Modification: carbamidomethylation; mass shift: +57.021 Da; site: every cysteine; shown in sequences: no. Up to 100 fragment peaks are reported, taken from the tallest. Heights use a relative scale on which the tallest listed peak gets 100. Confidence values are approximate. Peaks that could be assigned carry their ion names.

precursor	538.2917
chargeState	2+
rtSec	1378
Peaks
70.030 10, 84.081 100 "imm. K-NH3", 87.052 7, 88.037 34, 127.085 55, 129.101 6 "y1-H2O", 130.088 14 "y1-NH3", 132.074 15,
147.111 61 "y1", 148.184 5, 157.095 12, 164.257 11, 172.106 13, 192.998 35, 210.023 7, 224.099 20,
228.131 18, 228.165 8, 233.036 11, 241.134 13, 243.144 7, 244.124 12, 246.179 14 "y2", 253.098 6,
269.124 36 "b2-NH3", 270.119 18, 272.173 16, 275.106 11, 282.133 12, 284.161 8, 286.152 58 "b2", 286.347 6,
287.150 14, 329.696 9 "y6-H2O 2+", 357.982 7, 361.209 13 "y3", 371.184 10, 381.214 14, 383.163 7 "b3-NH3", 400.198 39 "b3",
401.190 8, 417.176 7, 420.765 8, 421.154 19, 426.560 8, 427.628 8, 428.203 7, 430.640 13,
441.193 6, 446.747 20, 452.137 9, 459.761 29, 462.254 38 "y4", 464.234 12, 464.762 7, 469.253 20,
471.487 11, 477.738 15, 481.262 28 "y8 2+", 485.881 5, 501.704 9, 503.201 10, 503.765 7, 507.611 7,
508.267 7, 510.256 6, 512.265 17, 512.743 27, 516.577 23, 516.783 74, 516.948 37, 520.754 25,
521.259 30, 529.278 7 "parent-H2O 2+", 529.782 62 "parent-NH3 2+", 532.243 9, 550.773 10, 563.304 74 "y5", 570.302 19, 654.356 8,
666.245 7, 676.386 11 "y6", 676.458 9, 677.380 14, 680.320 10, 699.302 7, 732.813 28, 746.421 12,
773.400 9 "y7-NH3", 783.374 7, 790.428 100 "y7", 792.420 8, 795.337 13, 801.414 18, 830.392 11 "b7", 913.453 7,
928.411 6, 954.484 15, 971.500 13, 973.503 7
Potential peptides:
1) NK(carb)NITTDVK (probable)
Modifications: carbamylation on K2 | Chemical formula: C44H78N14O17 | Precursor error: +1.8 ppm | Intensity explained: 38% | Source protein: Mitochondrial outer membrane protein porin of 36 kDa (L484_021090, W9R9M3) | Position in protein: 62-70 | Precursor neutral mass: 1074.569 Da

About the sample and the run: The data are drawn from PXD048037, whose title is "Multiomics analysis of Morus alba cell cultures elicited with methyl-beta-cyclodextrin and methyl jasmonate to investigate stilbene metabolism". The sample is from Morus alba. The sample: material: suspension culture cells; extract: total protein, phenol extraction, tryptic digest. The peptides come from proteins digested with trypsin. How were the spectra acquired? On 6550 iFunnel Q-TOF LC/MS, using CID.